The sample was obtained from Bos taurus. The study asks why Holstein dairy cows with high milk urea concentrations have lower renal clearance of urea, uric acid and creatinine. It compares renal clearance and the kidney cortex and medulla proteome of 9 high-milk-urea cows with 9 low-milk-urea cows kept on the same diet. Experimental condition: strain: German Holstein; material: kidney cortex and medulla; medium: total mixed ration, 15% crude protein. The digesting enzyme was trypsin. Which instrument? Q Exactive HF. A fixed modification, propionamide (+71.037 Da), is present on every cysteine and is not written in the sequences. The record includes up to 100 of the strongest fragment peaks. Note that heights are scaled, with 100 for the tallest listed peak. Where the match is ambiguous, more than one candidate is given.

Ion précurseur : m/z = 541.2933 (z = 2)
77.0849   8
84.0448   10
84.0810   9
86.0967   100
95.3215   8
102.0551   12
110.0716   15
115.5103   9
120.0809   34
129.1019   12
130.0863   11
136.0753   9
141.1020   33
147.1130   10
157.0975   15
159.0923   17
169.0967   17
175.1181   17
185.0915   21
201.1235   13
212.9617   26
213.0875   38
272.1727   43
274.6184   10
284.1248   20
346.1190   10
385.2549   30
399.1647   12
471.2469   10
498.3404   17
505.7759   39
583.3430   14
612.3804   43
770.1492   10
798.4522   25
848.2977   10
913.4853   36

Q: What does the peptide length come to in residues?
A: A total of 9 residues.

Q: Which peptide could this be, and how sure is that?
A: APDWNLIPR
Assignment confidence: firm, 99%
Alternative assignments: n/a

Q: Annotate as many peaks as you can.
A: 175.1181 (y1 +R), 272.1727 (y2 +P), 385.2549 (y3 +I), 498.3404 (y4 +L), 612.3804 (y5 +N), 798.4522 (y6 +W), 913.4853 (y7 +D), 505.7759 (y8++ +P), 169.0967 (b2 +AP), 284.1248 (b3 +D), 141.1020 (a2), 185.0915 (int(PD-CO)), 213.0875 (int(PD)), 399.1647 (int(PDW)), 86.0967 (imm. L/I), 159.0923 (imm. W)